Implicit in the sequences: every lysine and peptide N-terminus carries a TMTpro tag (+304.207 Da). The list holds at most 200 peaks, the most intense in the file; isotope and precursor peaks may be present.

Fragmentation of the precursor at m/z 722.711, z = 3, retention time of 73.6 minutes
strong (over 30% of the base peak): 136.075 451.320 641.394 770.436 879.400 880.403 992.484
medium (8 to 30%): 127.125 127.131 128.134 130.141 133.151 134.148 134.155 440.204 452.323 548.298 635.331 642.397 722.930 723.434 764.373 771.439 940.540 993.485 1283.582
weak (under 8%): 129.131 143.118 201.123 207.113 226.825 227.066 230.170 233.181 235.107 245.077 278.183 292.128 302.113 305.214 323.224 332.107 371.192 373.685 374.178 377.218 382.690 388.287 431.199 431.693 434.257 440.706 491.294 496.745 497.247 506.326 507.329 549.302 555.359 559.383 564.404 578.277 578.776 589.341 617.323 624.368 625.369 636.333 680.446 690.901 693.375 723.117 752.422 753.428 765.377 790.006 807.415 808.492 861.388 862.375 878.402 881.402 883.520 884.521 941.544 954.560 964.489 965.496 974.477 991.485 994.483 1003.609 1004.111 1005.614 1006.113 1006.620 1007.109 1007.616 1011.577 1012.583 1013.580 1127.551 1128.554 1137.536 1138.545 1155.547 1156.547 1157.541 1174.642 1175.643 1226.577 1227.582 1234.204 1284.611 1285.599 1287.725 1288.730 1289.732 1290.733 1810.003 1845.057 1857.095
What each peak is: 879.40 = b5 | 992.48 = b6 | 880.40 = b5 13C | 451.32 = y1 | 770.44 = y3 | 641.39 = y2 | 136.08 = immonium Y | 134.15 = tag reporter | 993.49 = b6 13C | 134.16 = tag reporter | 133.15 = tag reporter | 127.13 = tag reporter | 130.14 = tag reporter | 127.13 = tag reporter | 940.54 = y5 | 771.44 = y3 13C | 128.13 = tag reporter | 642.40 = y2 13C | 548.30 = b2 | 452.32 = y1 13C | 764.37 = b4 | 635.33 = b3 | 305.21 = whole tag | 129.13 = tag reporter | 624.37 = y2-NH3 | 752.42 = y3-H2O | 941.54 = y5 13C | 1155.55 = b7 | 1011.58 = y6 | 434.26 = b1 | 883.52 = y4 | 292.13 = YAG internal | 1156.55 = b7 13C | 235.11 = YA internal | 881.40 = b5 13C2 | 1226.58 = b8 | 964.49 = a6 | 1012.58 = y6 13C | 994.48 = b6 13C2 | 753.43 = y3-H2O 13C | 861.39 = b5-H2O | 636.33 = b3 13C | 765.38 = b4 13C | 1227.58 = b8 13C | 207.11 = YA-CO internal | 617.32 = b3-H2O | 332.11 = SED internal | 371.19 = AGIE internal | 862.38 = b5-NH3 | 884.52 = y4 13C | 974.48 = b6-H2O | 1287.73 = y8 | 245.08 = ED internal | 1174.64 = y7 | 625.37 = y2-NH3 13C | 227.07 = ED-H2O internal | 965.50 = a6 13C | 1127.55 = a7 | 1175.64 = y7 13C | 549.30 = b2 13C | 1288.73 = y8 13C | 1128.55 = a7 13C | 1013.58 = y6 13C2 | 1137.54 = b7-H2O | 1157.54 = b7 13C2 | 1138.55 = b7-H2O 13C
Top hit: ENSEDIYAGIEW(kyn)K 0.90
Formula: C84[13C]14H150N18[15N]4O32
Intensity explained: 79%
Cleavages seen: 12 of 12
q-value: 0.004
Stretches of unproven order: none

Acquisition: The digesting enzyme was trypsin. The experiment used Orbitrap Fusion Lumos as its mass spectrometer.